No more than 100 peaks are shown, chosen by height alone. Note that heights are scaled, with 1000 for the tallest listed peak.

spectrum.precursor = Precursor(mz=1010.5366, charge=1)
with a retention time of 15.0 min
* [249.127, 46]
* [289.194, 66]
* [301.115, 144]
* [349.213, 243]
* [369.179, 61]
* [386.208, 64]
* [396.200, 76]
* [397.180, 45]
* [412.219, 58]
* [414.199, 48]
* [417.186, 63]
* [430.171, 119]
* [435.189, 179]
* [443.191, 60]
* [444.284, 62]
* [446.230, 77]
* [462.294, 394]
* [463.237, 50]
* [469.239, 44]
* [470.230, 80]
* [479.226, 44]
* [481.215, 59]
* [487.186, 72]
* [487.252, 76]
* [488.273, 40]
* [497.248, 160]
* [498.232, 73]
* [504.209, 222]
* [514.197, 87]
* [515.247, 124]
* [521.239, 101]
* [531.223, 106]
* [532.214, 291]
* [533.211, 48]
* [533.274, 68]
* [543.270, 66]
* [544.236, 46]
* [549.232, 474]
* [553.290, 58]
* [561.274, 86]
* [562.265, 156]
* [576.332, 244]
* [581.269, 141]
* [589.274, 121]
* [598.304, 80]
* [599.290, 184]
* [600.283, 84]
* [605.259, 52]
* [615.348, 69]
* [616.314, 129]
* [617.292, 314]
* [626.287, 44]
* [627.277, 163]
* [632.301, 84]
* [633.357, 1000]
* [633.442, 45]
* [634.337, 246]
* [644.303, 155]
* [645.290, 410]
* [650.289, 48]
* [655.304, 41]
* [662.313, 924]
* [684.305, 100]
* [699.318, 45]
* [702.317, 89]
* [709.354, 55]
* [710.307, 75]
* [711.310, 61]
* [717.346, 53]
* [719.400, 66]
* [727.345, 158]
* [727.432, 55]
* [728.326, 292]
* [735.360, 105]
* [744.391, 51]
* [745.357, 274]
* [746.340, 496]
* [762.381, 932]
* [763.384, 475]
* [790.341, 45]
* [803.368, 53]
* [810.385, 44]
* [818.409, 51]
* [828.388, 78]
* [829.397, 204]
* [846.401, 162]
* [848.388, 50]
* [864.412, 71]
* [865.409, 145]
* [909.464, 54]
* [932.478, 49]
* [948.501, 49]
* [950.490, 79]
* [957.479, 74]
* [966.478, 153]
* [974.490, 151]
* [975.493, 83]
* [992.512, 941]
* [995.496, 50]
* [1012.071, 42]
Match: TFEGNLTTK
Match probability: 0.99
Also possible: n/a
Modifications: none
Molecular formula: C44H71N11O16
Calculated monoisotopic mass: 1009.5080 Da
Precursor mass error: +21.1 ppm
Explained intensity: 58%
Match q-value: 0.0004
Protein match: Pre-mRNA-processing-splicing factor 8 (PRPF8, Q6P2Q9)
Protein's organism: Homo sapiens
Order not shown by the fragments: none
Matched peaks: 349.213 is y3, 462.294 is y4, 576.332 is y5, 633.357 is y6, 762.381 is y7, 909.464 is y8, 249.127 is b2, 435.189 is b4, 549.232 is b5, 662.313 is b6, 864.412 is b8, 444.284 is y4-H2O, 615.348 is y6-H2O, 616.314 is y6-NH3, 744.391 is y7-H2O, 417.186 is b4-H2O, 531.223 is b5-H2O, 532.214 is b5-NH3, 644.303 is b6-H2O, 645.290 is b6-NH3, 745.357 is b7-H2O, 746.340 is b7-NH3, 846.401 is b8-H2O, 521.239 is a5, 992.512 is precursor-H2O, 301.115 is int(EGN), 386.208 is int(GNLT), 414.199 is int(EGNL), 533.211 is b5-NH3 iso1, 763.384 is y7 iso1

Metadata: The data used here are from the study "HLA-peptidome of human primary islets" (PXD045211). The specimen is from Homo sapiens. Conditions of this sample: material: pancreatic islets; clinical group: non-diabetic donor; treatment: none (untreated); extract: HLA class I-bound peptides (W6/32 immunoprecipitation). Keep in mind that nobody digested this sample with a protease before measuring it. The mass spectrometer used for acquisition was timsTOF SCP.